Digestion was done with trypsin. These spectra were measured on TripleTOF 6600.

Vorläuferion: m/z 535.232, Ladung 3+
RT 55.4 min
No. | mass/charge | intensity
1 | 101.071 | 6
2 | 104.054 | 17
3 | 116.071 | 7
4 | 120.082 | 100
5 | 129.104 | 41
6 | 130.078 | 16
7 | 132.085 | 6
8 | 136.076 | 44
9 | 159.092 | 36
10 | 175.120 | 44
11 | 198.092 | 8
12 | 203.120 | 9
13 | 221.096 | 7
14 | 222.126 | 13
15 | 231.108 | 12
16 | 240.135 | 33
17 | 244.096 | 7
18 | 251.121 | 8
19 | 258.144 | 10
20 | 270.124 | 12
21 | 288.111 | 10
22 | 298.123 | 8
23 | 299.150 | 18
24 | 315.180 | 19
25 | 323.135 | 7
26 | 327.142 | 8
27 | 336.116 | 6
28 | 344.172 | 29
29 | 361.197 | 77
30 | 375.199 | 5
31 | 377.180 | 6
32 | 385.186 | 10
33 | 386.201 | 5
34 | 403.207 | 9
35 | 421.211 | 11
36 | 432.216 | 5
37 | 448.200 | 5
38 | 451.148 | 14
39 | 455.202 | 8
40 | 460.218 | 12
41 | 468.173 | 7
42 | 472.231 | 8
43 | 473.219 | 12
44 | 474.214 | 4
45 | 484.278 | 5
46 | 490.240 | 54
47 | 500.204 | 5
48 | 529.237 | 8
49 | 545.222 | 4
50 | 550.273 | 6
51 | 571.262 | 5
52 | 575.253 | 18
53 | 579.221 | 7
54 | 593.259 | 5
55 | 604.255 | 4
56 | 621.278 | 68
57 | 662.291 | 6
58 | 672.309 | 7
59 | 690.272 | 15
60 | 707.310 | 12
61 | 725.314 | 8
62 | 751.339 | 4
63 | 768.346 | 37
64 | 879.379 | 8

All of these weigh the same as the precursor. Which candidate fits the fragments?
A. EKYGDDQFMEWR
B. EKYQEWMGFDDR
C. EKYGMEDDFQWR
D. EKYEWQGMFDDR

The answer is EKYGDDQFMEWR, option A. Matched ions (b and y): 8 for A, 3 for B, 5 for C and 3 for D.

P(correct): 99%
Fragment ions: Imm-Q (101.07) | Imm-M (104.05) | Imm-F (120.08) | Imm-Y (136.08) | Imm-W (159.09) | y(1) (175.12) | b(4)-NH3(2+) (231.11) | b(2)-H2O (240.14) | b(2) (258.14) | YGD internal (336.12) | y(2)-NH3 (344.17) | y(2) (361.20) | b(3) (421.21) | YGDD internal (451.15) | b(4)-H2O (460.22) | y(3)-H2O (472.23) | y(3)-NH3 (473.22) | y(3) (490.24) | b(5)-H2O (575.25) | b(5) (593.26) | y(4)-NH3 (604.26) | y(4) (621.28) | b(6)-H2O (690.27) | y(5) (768.35) | y(6)-NH3 (879.38)